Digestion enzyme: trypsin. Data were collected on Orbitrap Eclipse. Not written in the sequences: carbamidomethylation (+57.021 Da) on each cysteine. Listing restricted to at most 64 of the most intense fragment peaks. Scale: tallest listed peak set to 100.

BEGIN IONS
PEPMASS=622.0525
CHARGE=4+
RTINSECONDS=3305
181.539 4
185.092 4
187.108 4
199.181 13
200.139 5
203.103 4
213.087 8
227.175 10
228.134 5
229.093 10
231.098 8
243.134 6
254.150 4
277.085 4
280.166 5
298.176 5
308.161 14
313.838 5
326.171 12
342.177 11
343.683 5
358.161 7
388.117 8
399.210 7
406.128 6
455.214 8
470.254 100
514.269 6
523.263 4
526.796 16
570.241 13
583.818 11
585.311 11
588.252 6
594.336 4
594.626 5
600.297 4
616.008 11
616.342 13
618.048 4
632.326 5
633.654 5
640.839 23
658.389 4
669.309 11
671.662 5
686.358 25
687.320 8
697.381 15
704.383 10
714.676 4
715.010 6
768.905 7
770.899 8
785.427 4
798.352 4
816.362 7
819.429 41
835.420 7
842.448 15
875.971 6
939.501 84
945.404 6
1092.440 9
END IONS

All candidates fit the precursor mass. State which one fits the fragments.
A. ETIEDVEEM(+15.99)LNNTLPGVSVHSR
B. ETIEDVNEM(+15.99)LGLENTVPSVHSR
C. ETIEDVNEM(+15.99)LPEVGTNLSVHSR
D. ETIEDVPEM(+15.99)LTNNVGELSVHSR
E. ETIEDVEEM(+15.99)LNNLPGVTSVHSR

Choose E, ETIEDVEEM(+15.99)LNNLPGVTSVHSR.

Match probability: 99%
Annotation:
187.108 → int(SV)
200.139 → int(LN-CO)
203.103 → a2
213.087 → b2-H2O
228.134 → int(LN)
229.093 → int(NN)
231.098 → b2
243.134 → int(IE)
254.150 → int(PGV)
277.085 → int(EM(+15.99))
313.838 → y9+++
326.171 → b3-H2O
342.177 → int(LNN)
343.683 → y6++
358.161 → int(IED)
388.117 → int(EEM(+15.99)-H2O)
399.210 → y3
406.128 → int(EEM(+15.99))
455.214 → b4-H2O
470.254 → y9++
514.269 → y14+++
526.796 → y10++
570.241 → b5-H2O
583.818 → y11++
585.311 → y5
588.252 → b5
600.297 → y16+++
632.326 → y12-NH3++
640.839 → y12++
669.309 → b6-H2O
671.662 → y18+++
686.358 → y6
687.320 → b6
697.381 → y13++
714.676 → y19+++
715.010 → y19+++ 13C
770.899 → y14++
785.427 → y7
798.352 → b7-H2O
816.362 → b7
835.420 → y15++
842.448 → y8
939.501 → y9
945.404 → b8
1092.440 → b9